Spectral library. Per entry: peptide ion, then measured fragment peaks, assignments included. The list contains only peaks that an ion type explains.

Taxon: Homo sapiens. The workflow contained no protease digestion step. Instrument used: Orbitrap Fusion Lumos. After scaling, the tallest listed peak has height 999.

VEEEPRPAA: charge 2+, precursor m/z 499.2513
102.055 [30](imm E) 201.124 [329](a2) 229.119 [282](b2) 231.098 [14](internal EE-CO)
241.083 [39](internal EE-H2O) 254.162 [18](internal PR) 258.146 [34](y3) 259.093 [44](internal EE)
358.162 [64](b3) 370.126 [12](internal EEE-H2O) 383.205 [13](internal EPR) 388.137 [13](internal EEE)
414.248 [18](y4) 487.205 [14](b4) 511.300 [599](y5) 622.333 [22](y6-H2O)
640.344 [173](y6) 740.360 [15](b6) 751.376 [67](y7-H2O) 769.386 [999](y7)
880.419 [92](y8-H2O) 898.429 [431](y8)
Confidence: confident

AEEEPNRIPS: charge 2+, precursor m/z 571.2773
102.055 [38](imm E) 173.093 [173](a2) 201.088 [307](b2) 203.103 [439](y2)
231.098 [30](internal EE-CO) 241.083 [50](internal EE-H2O) 259.093 [96](internal EE) 330.131 [129](b3)
368.205 [27](internal PNR) 431.178 [23](a4) 459.174 [54](b4) 472.289 [19](y4)
586.332 [36](y5) 683.386 [999](y6) 794.421 [21](y7-H2O) 812.429 [215](y7)
826.372 [333](b7) 911.461 [253](a8) 923.460 [57](y8-H2O) 939.456 [423](b8)
941.469 [345](y8) 1052.502 [19](y9-H2O)
Confidence: confident

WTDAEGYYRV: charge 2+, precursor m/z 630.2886
136.076 [78](imm Y) 159.092 [319](imm W) 260.140 [92](a2) 288.136 [68](b2)
403.163 [48](b3) 437.252 [71](y3) 600.317 [72](y4) 657.338 [456](y5)
786.381 [298](y6) 857.419 [286](y7) 972.445 [999](y8) 1073.493 [589](y9)
Confidence: confident

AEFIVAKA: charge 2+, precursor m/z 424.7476
102.055 [160](imm E) 120.081 [503](imm F) 171.113 [19](internal VA) 173.093 [999](a2)
185.165 [34](internal IV-CO) 200.140 [405](y2-H2O) 201.088 [776](b2) 201.124 [35](y2-NH3)
213.161 [44](internal IV) 218.151 [416](y2) 233.166 [395](internal FI-CO) 249.124 [33](internal EF-CO)
251.174 [18](y5^2+) 261.161 [375](internal FI) 277.119 [23](internal EF) 284.198 [42](internal IVA)
289.188 [509](y3) 299.209 [98](internal VAK) 324.709 [34](y6^2+) 348.157 [209](b3)
360.229 [280](internal FIV) 372.193 [46](internal EFI-H2O) 388.257 [744](y4) 390.204 [34](internal EFI)
431.266 [102](internal FIVA) 433.246 [22](a4) 461.241 [32](b4) 501.341 [385](y5)
648.410 [584](y6) 759.442 [55](b7) 777.453 [67](y7)
Confidence: confident

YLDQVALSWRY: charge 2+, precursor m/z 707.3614
101.071 [72](imm Q) 136.076 [395](imm Y) 200.140 [113](internal QV-CO) 228.135 [39](internal QV)
244.093 [102](internal DQ) 249.160 [426](a2) 277.155 [194](b2) 338.184 [53](y2)
343.162 [45](internal DQV) 392.183 [108](b3) 492.246 [40](a4) 520.242 [134](b4)
524.264 [72](y3) 611.295 [257](y4) 690.347 [53](b6) 724.380 [295](y5)
795.418 [999](y6) 894.487 [411](y7) 1005.514 [37](y8-NH3) 1022.545 [274](y8)
1120.550 [112](y9-NH3) 1137.572 [983](y9) 1250.656 [138](y10)
Confidence: confident